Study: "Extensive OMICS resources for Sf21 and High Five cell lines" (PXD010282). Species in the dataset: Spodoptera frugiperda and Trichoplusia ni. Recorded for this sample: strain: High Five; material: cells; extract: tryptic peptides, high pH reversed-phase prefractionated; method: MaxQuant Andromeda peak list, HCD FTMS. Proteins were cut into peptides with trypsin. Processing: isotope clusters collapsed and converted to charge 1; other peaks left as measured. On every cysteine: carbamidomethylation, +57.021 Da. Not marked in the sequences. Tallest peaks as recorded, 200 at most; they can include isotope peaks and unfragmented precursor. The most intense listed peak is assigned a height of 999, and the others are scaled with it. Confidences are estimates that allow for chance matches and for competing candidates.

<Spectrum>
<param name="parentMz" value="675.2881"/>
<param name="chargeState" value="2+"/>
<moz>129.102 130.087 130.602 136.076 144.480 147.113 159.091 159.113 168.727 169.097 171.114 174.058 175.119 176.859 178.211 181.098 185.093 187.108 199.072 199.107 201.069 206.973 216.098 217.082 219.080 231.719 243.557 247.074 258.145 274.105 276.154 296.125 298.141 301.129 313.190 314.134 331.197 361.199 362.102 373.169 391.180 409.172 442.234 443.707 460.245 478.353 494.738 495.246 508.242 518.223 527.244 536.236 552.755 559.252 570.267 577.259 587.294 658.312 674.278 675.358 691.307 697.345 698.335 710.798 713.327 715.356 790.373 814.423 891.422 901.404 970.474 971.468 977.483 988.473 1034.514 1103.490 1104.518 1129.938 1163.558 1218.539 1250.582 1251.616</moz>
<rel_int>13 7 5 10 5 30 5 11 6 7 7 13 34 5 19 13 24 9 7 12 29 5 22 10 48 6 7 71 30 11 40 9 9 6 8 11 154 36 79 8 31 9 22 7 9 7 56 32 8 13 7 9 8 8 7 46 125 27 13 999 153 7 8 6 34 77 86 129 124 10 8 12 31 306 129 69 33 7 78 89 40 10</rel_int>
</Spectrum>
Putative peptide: MDDPTVNWDEK
ID confidence: very high
Other candidates: none found
PTMs: none
Formula: C57H84N14O22S
Calculated monoisotopic mass: 1348.5605 Da
Precursor mass error: +0.8 ppm
Bond coverage: 10 of 10
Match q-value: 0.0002
What each peak is: 129.102 -> y1-18, 130.087 -> y1-17, 147.113 -> y1, 159.091 -> imm. W, 171.114 -> int(PT-28), 181.098 -> int(PT-18), 199.107 -> int(PT), 219.080 -> a2, 247.074 -> b2, 258.145 -> y2-18, 276.154 -> y2, 296.125 -> int(DPT-18), 301.129 -> int(NW), 314.134 -> int(DPT), 362.102 -> b3, 373.169 -> y3-18, 391.180 -> y3, 494.738 -> y8^2, 559.252 -> y4-18, 577.259 -> y4, 691.307 -> y5, 713.327 -> int(PTVNWD), 790.373 -> y6, 891.422 -> y7, 970.474 -> y8-18, 988.473 -> y8, 1103.490 -> y9, 1218.539 -> y10